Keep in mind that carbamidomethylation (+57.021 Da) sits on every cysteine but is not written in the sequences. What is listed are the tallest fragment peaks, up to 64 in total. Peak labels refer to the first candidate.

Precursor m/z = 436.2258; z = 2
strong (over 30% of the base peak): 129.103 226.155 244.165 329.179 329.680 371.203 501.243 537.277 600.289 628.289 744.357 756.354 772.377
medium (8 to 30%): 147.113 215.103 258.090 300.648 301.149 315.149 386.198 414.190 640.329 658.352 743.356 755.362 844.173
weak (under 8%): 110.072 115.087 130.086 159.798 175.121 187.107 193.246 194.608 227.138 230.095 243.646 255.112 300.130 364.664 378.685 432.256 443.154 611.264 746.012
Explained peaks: 129.103 y_1-H2O; 130.086 y_1-NH3; 147.113 y_1; 187.107 a_2; 215.103 b_2; 226.155 y_2-H2O; 227.138 y_2-NH3; 230.095 int. PC-CO; 244.165 y_2; 258.090 int. PC; 329.179 y_5(2+); 371.203 b_3; 414.190 int. RPC; 501.243 y_4; 600.289 a_5; 611.264 b_5-NH3; 628.289 b_5; 640.329 y_5-NH3; 772.377 y_6
Candidate sequences:
1. VDRPCPK (0.98)
Modifications: only the fixed ones
Calculated mass: 870.4382 Da
Error: -1.3 ppm
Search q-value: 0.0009
Species: Drosophila melanogaster

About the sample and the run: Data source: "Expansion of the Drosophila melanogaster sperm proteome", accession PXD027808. Sample origin: Drosophila melanogaster. Sample conditions: strain: w1118; material: sperm from seminal vesicles; time: 7 days old; medium: cornmeal medium. Cleavage enzyme: trypsin. Acquisition instrument: Q Exactive.